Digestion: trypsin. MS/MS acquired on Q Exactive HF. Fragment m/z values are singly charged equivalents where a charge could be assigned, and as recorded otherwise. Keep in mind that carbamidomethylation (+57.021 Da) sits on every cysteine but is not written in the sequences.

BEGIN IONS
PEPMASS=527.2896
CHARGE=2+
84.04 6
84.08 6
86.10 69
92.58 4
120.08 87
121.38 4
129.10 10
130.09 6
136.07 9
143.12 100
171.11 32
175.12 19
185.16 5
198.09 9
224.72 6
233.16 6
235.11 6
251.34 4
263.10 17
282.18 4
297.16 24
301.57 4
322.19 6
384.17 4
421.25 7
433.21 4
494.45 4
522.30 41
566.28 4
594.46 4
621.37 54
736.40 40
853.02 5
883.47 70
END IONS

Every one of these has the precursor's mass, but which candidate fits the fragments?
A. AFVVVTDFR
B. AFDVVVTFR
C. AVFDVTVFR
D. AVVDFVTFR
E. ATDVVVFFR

Answer: C
For the b and y ions, the match counts are 3 for A, 5 for B, 9 for C, 5 for D and 2 for E.

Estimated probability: 0.99
Explained peaks:
- 120.08: imm. F
- 143.12: a(2)
- 171.11: b(2)
- 175.12: y(1)
- 235.11: FD-28 internal
- 263.10: FD internal
- 322.19: y(2)
- 421.25: y(3)
- 433.21: b(4)
- 522.30: y(4)
- 621.37: y(5)
- 736.40: y(6)
- 883.47: y(7)